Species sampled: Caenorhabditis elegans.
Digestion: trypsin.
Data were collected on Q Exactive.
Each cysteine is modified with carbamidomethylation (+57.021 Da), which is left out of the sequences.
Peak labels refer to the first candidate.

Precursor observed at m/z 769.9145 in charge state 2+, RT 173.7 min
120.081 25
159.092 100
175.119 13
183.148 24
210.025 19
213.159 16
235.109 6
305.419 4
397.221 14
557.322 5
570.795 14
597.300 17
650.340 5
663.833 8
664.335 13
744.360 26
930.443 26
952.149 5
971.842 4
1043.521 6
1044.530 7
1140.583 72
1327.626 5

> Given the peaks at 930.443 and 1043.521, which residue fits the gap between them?
The spacing of 113.078 matches leucine or isoleucine (L/I), whose residue mass is 113.084.

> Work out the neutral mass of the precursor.
M = (m/z − 1.00728) × 2 = 1537.814 Da.

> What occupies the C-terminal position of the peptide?
R (arginine).

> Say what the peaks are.
175.12,y1 +R
597.30,y5
744.36,y6 +F
930.44,y7 +W
1043.52,y8 +L
1140.58,y9 +P
570.80,y9 2+
663.83,y10 2+ +W
213.16,b2 +VL
397.22,internal-LWP
120.08,immonium F
159.09,immonium W
664.34,y10 2+ isotope
1044.53,y8 isotope

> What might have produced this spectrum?
VLWPLWFGTYTR (secure)